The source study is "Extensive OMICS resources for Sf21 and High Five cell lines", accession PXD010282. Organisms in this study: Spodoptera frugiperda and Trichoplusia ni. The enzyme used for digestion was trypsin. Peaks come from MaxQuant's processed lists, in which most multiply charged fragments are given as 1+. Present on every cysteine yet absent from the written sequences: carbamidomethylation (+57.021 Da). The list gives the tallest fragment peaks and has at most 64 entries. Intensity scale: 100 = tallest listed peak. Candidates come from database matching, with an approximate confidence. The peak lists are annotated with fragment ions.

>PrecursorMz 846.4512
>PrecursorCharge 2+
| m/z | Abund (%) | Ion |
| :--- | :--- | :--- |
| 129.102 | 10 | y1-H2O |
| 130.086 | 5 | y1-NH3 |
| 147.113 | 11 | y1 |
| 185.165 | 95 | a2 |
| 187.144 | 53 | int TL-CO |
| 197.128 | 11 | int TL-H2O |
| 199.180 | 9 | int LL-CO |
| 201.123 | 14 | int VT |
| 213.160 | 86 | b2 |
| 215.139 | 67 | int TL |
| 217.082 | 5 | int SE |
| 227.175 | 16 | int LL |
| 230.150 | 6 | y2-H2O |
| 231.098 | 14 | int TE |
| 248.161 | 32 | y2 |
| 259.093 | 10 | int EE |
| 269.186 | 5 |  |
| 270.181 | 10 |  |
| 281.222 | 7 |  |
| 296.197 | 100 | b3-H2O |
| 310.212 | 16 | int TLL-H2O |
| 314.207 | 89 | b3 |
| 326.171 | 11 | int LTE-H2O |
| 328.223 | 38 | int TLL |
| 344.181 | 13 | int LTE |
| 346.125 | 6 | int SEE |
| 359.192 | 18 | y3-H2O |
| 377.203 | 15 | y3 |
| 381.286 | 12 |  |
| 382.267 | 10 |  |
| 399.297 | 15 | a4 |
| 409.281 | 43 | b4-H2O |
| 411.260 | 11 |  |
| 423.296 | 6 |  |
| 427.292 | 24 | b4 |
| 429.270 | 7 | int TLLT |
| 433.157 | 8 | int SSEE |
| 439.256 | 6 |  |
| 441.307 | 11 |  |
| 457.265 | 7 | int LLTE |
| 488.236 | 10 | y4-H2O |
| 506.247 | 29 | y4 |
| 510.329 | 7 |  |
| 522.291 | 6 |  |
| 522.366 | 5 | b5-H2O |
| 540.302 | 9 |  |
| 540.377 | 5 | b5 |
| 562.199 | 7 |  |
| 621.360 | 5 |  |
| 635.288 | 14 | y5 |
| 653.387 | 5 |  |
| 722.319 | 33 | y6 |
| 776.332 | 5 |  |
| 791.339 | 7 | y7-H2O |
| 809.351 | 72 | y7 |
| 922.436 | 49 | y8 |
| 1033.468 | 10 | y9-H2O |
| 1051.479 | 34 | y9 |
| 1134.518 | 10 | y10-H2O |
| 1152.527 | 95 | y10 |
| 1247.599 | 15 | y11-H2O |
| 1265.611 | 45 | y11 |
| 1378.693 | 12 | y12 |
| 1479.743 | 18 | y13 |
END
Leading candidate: LVTLLTEISSEEETK
P(correct): 99%
Calculated monoisotopic mass: 1690.8877 Da
Error: +0.1 ppm
Bond coverage: 13 of 14
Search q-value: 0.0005
Order not fixed by the main ion series: L1-V2